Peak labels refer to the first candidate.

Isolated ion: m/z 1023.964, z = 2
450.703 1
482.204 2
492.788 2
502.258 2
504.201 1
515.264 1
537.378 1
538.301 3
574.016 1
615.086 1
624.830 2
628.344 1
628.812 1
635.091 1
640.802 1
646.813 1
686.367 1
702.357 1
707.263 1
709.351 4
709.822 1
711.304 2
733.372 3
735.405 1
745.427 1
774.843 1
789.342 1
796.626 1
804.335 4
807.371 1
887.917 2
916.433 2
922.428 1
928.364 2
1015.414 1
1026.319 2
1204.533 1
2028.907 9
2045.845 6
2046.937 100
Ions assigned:
* 887.917 = y18(2+)
* 686.367 = y6
Putative peptide: SQGSQGSGDGQGSVEGQQTPR [uncertain]
Neutral mass: 2045.913 Da

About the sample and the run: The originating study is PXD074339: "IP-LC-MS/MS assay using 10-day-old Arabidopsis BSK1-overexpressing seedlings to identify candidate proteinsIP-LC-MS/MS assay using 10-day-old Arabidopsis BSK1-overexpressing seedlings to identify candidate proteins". The sample was prepared from Arabidopsis thaliana. Sample conditions: material: seedlings; time: 10 days; extract: anti-GFP immunoprecipitation. The digesting enzyme was trypsin. Instrument: timsTOF Pro (fragmentation by CID).